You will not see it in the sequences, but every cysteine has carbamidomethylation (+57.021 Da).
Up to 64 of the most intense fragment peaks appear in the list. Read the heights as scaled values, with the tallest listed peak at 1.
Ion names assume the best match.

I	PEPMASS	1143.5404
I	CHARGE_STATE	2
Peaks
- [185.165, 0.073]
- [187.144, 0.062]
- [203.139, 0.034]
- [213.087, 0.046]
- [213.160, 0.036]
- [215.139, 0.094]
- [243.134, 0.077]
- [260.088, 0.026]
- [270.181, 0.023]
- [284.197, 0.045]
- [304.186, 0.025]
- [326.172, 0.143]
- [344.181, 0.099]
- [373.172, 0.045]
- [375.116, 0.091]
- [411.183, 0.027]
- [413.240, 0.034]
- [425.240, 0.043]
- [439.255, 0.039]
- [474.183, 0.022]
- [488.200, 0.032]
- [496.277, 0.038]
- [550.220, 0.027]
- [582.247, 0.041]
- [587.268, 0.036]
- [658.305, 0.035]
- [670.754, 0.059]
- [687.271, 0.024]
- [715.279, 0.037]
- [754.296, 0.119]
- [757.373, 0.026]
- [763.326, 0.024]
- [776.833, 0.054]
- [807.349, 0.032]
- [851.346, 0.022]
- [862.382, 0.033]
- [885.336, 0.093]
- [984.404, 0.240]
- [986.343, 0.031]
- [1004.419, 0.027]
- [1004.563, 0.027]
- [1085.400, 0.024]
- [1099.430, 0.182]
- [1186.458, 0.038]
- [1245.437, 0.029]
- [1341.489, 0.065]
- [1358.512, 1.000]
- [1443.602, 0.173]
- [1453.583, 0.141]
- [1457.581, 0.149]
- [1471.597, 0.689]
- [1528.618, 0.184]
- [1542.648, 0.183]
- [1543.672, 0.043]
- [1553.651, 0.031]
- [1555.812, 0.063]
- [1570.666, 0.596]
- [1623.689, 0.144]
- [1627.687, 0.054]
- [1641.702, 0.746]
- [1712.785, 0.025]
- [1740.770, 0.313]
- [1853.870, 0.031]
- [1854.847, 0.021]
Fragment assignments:
185.17: internal-IV-CO
187.14: internal-TL-CO
203.14: y2+
213.16: internal-IV
215.14: internal-TL
243.13: internal-IE
260.09: internal-DSG
270.18: internal-VAV
284.20: internal-IVA
304.19: y3+
326.17: internal-IET-H2O
344.18: internal-IET
373.17: internal-SGDI
375.12: internal-DSGD
411.18: b3+
413.24: internal-AVIE
582.25: b5+
670.75: b13-H2O++
754.30: b7+
776.83: b15-H2O++
862.38: b17-NH3++
885.34: b8+
984.40: b9+
1099.43: b10+
1186.46: b11+
1341.49: b13-NH3+
1358.51: b13+
1443.60: a14+
1453.58: b14-H2O+
1471.60: b14+
1553.65: b15-NH3+
1570.67: b15+
1623.69: b16-H2O+
1641.70: b16+
1712.79: a17+
1740.77: b17+
1853.87: b18+
Call: ICHGNGDMVDSGDIVAVIETLA
ID confidence: 99%
Modified residues: only the fixed ones
Molecular formula: C95H156N26O35S2
Calculated mass: 2285.0668 Da
Precursor error: -0.2 ppm
Cleavages seen: 15 of 21
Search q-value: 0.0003
Protein match: Urea amidolyase (DUR1,2, P32528)
Location: 1814-1835
Protein's organism: Saccharomyces cerevisiae
Stretches of unproven order: I1-H3, G4-N5, G6-D7, G12-D13, L21-A22

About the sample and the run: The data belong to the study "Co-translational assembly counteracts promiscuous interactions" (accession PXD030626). Species sampled: Saccharomyces cerevisiae. The sample: material: affinity pull-down eluate. Protein digestion was performed with trypsin. The mass spectrometer was Orbitrap Fusion Lumos. These are deconvoluted peaks, so an ion of higher charge, the precursor included, can appear at its 1+ m/z.